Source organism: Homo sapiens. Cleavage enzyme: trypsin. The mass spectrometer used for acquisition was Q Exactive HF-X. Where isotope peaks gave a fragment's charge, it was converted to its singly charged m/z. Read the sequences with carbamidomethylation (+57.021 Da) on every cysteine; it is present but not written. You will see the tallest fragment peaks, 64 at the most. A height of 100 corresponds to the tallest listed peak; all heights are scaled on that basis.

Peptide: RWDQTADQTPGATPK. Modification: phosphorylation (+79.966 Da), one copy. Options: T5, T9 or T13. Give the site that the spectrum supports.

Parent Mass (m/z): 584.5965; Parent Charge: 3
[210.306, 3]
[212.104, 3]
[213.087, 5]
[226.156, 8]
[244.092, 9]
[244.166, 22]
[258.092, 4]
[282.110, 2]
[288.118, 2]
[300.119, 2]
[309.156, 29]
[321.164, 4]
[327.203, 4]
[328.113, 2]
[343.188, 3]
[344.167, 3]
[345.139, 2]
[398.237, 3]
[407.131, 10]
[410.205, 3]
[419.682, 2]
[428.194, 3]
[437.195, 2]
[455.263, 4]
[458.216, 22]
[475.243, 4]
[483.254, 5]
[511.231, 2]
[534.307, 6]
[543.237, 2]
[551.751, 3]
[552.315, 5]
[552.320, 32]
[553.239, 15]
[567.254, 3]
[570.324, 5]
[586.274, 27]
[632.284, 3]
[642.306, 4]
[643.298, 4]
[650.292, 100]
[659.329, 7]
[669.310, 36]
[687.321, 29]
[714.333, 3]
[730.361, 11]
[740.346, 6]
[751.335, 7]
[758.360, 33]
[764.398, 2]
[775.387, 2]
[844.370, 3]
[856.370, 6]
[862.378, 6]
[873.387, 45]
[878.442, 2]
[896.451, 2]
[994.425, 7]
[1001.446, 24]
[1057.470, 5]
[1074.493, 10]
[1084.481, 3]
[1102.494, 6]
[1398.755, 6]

What is seen for y5 at 553.239, y6 at 650.292 and b9 at 1102.494 fits T13 and does not fit T9. Ion(s) y6 at 650.292, b6 at 758.360 and b7 at 873.387: match for T13, no match for T5. The modification is on T13: RWDQTADQTPGAT[Phospho]PK.

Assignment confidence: confident, 99%
Ions assigned: 650.292: y6; 873.387: b7; 669.310: b5-18; 758.360: b6; 687.321: b5; 586.274: b4; 1001.446: b8; 244.166: y2; 458.216: b3; 553.239: y5; 730.361: a6; 1074.493: a9; 407.131: internal PGAT[Phospho]; 244.092: internal DQ; 226.156: y2-18; 751.335: y7; 659.329: a5; 994.425: y9; 1102.494: b9; 740.346: b6-18; 862.378: y8-17; 552.315: y6-98; 327.203: y3-98; 455.263: y5-98; 344.167: b5^2; 398.237: y4-98; 428.194: b7-18^2; 343.188: b2; 632.284: y6-18; 551.751: b9^2; 1084.481: b9-18; 896.451: y9-98; 288.118: internal TAD; 543.237: b9-17^2; 437.195: b7^2; 345.139: internal DQT